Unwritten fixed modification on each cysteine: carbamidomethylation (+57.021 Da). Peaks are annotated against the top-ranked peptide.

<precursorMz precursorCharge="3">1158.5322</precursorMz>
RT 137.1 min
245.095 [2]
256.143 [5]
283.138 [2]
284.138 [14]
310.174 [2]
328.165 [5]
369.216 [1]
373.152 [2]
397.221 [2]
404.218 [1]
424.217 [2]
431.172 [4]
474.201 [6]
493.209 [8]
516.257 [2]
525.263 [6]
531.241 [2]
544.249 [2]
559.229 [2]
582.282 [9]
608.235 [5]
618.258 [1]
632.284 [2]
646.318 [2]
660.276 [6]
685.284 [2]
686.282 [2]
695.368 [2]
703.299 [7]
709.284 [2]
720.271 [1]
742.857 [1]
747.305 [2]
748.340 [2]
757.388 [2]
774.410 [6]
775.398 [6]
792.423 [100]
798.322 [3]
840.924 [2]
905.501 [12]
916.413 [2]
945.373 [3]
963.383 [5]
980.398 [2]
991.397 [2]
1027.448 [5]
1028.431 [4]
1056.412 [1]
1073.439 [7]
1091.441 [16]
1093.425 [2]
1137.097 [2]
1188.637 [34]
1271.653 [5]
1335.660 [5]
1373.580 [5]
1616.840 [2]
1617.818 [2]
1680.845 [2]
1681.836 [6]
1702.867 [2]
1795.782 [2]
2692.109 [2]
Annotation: 310.17: y2 +YK, 424.22: y3 +N, 525.26: y4 +T, 582.28: y5 +G, 695.37: y6 +L, 792.42: y7 +P, 905.50: y8 +I, 1188.64: y10 +PW, 1335.66: y11 +M(+15.99), 1680.85: y14 +PTF, 840.92: y14++, 474.20: b4, 660.28: b5 +W, 747.31: b6 +S, 963.38: b8 +SE, 1091.44: b9 +Q, 1373.58: b12 +PNA, 283.14: y5-NH3++, 774.41: y7-H2O, 775.40: y7-NH3, 1616.84: y14-CH4SO, 945.37: b8-H2O, 1027.45: b9-CH4SO, 1073.44: b9-H2O, 632.28: a5, 245.10: PM(+15.99) internal, 256.14: PW-CO internal, 284.14: PW internal, 373.15: PM(+15.99)Q internal, 397.22: PWI internal, 431.17: M(+15.99)PW internal, 493.21: PTFM(+15.99) internal, 559.23: PM(+15.99)QW internal, 646.32: PLGTNY internal
Rank 1: TPM(+15.99)QWSSEQPNAGFTDPTFM(+15.99)PWIPLGTNYK, probability 99%
Modified residues: oxidation on M3 and oxidation on M20; Calculated mass: 3472.5744 Da; Mass error: +0.1 ppm; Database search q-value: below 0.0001; Order not fixed by the main ion series: T1-Q4, S7-E8, P10-A12, G13-D16, P17-F19, P21-W22, Y29-K30

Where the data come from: The sample derives from Mytilus edulis. Experimental condition: material: digestive gland mitochondria; extract: phosphoprotein enrichment; treatment: normoxic control. Proteins were digested with trypsin. MS used: Q Exactive.